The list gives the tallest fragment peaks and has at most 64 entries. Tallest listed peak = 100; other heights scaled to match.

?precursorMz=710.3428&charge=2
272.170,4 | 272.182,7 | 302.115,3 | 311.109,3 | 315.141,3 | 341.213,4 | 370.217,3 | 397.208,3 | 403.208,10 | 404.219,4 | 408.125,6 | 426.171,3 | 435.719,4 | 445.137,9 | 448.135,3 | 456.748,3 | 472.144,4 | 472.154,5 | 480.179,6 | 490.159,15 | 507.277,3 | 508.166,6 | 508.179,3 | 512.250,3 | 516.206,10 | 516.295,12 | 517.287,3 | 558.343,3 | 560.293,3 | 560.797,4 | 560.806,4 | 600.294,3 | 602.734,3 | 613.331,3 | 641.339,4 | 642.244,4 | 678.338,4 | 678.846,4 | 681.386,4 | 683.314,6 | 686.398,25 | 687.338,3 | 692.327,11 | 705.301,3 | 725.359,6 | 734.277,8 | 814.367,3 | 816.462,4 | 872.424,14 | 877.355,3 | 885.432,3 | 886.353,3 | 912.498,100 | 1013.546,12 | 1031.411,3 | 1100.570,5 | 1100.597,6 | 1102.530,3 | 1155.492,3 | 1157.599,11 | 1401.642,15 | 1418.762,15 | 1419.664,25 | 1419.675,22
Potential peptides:
#1 M(ox)DGSTPEGIIMPR: 99%
Mods: oxidation on M1
Precursor error: +12.4 ppm
Share of listed intensity explained: 49%
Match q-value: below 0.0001
From protein: Uncharacterized protein (D1632_12220, A0A3M7L6N7)
Residues: 38-50
Observed mass: 1418.671 Da
Order taken from the database: M1-D2, P6-E7, G8-I9, P12-R13
Fragment matches: 272.170 y2; 397.208 internal-PEGI; 403.208 y3; 456.748 y8(2+); 490.159 b5-18; 507.277 y9(2+); 508.166 b5; 516.295 y4; 686.398 y6; 734.277 b7; 886.353 b9-18; 912.498 y8; 1013.546 y9; 1100.570 y10; 1157.599 y11; 1419.664 p

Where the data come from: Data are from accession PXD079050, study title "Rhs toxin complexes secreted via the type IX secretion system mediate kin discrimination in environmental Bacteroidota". The analysed material came from Chryseobacterium nematophagum. The study asks how Rhs toxin complexes (RtnA, RtnB, RtnC) of Chryseobacterium nematophagum are secreted and whether secretion depends on the type IX secretion system. Culture supernatant proteins (secretomes) from wild type and a T9SS mutant were compared by label-free proteomics, three replicates each. Conditions of this sample: material: culture supernatant (secreted proteins); genotype: wild type; time: overnight culture; extract: TCA precipitation. Proteolysis: trypsin. The instrument used was timsTOF HT.